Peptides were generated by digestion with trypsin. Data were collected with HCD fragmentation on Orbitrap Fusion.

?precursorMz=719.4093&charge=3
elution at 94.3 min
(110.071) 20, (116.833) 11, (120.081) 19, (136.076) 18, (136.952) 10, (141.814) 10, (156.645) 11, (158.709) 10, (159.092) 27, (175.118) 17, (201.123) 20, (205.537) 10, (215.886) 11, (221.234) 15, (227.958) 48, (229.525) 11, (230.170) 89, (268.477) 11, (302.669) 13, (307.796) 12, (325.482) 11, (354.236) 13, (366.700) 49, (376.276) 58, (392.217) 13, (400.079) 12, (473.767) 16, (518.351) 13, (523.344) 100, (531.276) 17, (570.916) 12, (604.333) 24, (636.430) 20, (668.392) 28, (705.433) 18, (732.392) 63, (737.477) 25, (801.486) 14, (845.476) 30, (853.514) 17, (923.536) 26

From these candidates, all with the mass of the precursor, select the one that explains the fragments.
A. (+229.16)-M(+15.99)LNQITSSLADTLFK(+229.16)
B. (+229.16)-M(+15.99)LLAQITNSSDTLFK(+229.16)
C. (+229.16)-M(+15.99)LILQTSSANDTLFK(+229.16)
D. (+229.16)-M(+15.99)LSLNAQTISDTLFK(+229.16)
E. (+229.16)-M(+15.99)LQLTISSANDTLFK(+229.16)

A, (+229.16)-M(+15.99)LNQITSSLADTLFK(+229.16). Matching the b and y ions to the spectrum gives 8 for A, 4 for B, 4 for C, 4 for D and 4 for E.

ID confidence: near certain
Peaks accounted for:
mz,ion
120.081,Imm-F
230.170,whole tag
376.276,y1
523.344,y2
604.333,b3
636.430,y3
668.392,b4-64
732.392,b4
737.477,y4
845.476,b5
923.536,y6